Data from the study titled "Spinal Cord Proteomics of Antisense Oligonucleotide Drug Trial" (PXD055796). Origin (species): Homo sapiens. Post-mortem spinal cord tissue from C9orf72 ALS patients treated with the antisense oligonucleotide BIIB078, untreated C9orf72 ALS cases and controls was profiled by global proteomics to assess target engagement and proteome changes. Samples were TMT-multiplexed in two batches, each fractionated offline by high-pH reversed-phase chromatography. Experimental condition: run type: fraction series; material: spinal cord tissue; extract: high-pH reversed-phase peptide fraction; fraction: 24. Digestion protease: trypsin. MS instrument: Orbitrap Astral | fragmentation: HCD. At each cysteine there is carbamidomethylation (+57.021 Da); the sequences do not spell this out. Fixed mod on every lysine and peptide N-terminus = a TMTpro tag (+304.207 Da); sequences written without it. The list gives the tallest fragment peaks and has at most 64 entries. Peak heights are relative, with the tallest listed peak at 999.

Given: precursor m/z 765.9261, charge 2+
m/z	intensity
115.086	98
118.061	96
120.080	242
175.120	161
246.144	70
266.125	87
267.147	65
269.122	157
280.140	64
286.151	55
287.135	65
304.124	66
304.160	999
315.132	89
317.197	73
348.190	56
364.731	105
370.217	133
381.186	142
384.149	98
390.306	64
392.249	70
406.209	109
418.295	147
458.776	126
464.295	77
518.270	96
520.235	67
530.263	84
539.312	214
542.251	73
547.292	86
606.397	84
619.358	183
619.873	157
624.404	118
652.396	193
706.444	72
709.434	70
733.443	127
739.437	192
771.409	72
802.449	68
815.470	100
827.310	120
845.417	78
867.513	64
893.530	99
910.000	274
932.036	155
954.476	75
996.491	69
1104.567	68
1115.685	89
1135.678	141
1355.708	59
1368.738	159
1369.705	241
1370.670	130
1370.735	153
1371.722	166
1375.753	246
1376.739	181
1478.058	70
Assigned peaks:
175.120: y1 +R
304.160: y2 +E
392.249: b1 +S
539.312: b2 +F
652.396: b3 +L
739.437: b4 +S
286.151: y2-18
287.135: y2-17
624.404: a3
348.190: internal FLS
120.080: imm. F
Top hit: SFLSLFLDER (secure)
Precursor error: -2.5 ppm
Bond coverage: 6 of 9
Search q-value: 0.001
Source protein: Dolichol kinase (DOLK, Q9UPQ8)
Protein positions: 390-399
Neutral mass: 1529.838 Da